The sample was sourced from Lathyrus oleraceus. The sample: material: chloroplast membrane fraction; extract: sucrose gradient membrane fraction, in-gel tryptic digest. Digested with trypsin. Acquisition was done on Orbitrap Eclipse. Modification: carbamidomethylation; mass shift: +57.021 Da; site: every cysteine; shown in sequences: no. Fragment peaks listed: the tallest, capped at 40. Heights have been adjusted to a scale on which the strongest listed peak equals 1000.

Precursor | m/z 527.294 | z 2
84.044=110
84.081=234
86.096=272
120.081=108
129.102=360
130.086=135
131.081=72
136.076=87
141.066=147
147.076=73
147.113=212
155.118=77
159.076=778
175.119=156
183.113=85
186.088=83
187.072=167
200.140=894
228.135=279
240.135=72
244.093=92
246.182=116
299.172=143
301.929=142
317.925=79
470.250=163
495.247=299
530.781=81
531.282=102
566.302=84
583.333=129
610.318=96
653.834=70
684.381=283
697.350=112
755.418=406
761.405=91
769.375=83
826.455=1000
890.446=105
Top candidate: NIAATISAHR
Confidence: 0.99
Alternative assignments: none in contention
Explained intensity: 60%; Organism: Pisum sativum; Precursor neutral mass: 1052.573 Da; Residues the ladder does not order: N1-I2, S7-H9
Labelled peaks:
826.455 y8
200.140 a2
159.076 internal SA
755.418 y7
684.381 y6
228.135 b2
86.096 imm L/I
470.250 y4
175.119 y1
141.066 internal SA-H2O
299.172 b3
583.333 y5
566.302 y5-NH3
131.081 internal SA-CO